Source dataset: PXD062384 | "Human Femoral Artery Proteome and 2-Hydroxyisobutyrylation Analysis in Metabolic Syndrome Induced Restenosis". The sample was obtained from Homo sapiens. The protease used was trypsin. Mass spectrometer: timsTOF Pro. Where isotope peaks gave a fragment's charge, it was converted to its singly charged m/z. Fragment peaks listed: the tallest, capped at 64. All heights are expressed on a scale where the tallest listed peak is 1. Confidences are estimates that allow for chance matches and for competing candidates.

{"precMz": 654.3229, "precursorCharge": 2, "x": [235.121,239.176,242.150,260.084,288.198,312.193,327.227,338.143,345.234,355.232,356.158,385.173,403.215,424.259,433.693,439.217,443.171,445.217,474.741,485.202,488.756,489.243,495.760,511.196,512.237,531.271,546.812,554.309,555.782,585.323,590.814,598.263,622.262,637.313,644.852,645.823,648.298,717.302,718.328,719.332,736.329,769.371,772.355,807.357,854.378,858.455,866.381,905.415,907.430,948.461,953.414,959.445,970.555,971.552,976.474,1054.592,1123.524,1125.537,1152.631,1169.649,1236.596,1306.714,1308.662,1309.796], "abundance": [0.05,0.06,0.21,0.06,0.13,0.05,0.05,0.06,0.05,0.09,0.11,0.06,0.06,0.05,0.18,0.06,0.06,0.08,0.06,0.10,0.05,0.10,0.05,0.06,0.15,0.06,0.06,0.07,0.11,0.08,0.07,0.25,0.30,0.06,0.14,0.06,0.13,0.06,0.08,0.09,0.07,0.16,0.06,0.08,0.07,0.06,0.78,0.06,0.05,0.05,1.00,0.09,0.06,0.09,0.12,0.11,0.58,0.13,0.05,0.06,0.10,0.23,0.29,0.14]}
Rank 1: ALGISPFHEHAE
Match confidence: secure
Calculated monoisotopic mass: 1306.6306 Da; Mass error: +0.5 ppm; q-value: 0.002; Source protein: Transthyretin (TTR, P02766); Protein positions: 101-112; Organism: Homo sapiens; Cleavage: one end was not made by the enzyme
Peak identities:
953.41 → y8
866.38 → y7
1123.52 → y10
622.26 → y5
242.15 → b3
433.69 → y7++
356.16 → y3
485.20 → y4
1236.60 → y11
355.23 → b4
719.33 → int. PFHEHA
338.14 → y3-H2O
385.17 → y6++
403.22 → b8-H2O++
424.26 → b5-H2O